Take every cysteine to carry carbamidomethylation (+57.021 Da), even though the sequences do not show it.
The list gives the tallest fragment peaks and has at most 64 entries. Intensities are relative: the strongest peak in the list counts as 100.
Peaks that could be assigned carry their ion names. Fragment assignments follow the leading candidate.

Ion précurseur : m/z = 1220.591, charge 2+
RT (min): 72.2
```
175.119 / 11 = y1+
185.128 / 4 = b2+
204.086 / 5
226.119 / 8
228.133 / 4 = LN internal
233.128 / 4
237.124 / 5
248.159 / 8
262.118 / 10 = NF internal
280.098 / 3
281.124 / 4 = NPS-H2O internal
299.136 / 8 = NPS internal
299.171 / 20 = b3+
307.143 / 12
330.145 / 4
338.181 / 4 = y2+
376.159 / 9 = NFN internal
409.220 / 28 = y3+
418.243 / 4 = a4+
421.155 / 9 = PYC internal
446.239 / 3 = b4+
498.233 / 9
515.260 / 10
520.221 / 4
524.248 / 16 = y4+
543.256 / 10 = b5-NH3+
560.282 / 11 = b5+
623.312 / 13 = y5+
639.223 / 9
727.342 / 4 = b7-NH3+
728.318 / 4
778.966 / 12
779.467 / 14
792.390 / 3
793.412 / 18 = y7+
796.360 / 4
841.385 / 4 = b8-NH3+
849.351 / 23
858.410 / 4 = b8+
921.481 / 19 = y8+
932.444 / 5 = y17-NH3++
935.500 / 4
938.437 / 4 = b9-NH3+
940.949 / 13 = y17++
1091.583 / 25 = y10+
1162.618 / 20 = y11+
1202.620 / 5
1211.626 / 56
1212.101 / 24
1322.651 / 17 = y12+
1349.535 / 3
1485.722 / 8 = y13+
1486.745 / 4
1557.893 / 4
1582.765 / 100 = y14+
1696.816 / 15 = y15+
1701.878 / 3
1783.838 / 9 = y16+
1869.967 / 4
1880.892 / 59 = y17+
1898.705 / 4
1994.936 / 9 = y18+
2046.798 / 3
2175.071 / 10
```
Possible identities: {"ALNFNPSNPYCAGIQGIVDAYR": "secure, 99%"}
Modifications: only the fixed ones; Calculated mass: 2439.1641 Da; Intensity explained: 65%; Cleavages seen: 18 of 21; Protein match: Copine-1 (CPNE1, Q99829); Neutral mass: 2439.167 Da; Order taken from the database: A1-L2, G13-I14, G16-I17

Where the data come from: The sample originates from Homo sapiens. The sample: strain: HCA2-hTert; material: primary fibroblasts; genotype: ATG7 knockout; treatment: heavy SILAC labeling (13C6 Arg, 13C6 Lys); time: 2 days of labeling; medium: SILAC MEM with 15% dialyzed FBS; setting: confluent quiescent culture. The spectra were recorded with HCD fragmentation.